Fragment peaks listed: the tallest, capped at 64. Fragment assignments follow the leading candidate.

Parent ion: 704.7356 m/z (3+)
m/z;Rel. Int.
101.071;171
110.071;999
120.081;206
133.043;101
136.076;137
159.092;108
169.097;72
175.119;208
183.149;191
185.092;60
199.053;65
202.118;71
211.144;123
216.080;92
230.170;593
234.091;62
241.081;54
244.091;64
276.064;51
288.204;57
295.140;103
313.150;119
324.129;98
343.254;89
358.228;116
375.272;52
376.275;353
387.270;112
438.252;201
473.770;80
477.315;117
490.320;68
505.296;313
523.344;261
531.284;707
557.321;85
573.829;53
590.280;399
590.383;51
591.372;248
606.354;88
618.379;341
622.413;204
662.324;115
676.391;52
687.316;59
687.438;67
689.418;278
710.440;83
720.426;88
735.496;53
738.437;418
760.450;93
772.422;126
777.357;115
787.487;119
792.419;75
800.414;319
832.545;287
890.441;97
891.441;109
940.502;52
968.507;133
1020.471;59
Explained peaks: 101.07 = imm(Q); 120.08 = imm(F); 230.17 = whole tag; 295.14 = internal-PSQ-18; 313.15 = internal-PSQ; 376.28 = y1; 523.34 = y2; 590.28 = b3; 622.41 = y3; 735.50 = y4; 772.42 = a5; 800.41 = b5; 832.55 = y5; 968.51 = b7
Proposed peptide: (+229.16)-MNDPLPAPSQPIVFK(+229.16) [confident, 99%]
Chemical formula: C92[13C]8H160N20[15N]2O25S
Monoisotopic mass: 2111.1855 Da
Share of listed intensity explained: 32%
Bond coverage: 8 of 14
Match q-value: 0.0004
Measured neutral mass: 2111.185 Da
Residues the ladder does not order: M1-D3, P4-L5, P6-A7, P8-Q10
Likely co-fragmented peptide: (+229.16)-GAFLAASDQELDC(+57.02)DVLR, 3+, precursor 703.69. Ions: 175.12 = y1; 288.20 = y2; 358.23 = b2; 387.27 = y3; 505.30 = b3; 618.38 = b4; 662.32 = y5; 689.42 = b5; 760.45 = b6; 777.36 = y6; 890.44 = y7

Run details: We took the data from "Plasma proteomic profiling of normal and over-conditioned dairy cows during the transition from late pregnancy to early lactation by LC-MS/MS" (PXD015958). The sample was sourced from Bos taurus. The sample: strain: Holstein; material: blood plasma. Digestion was done with trypsin. Data acquired on Q Exactive Plus.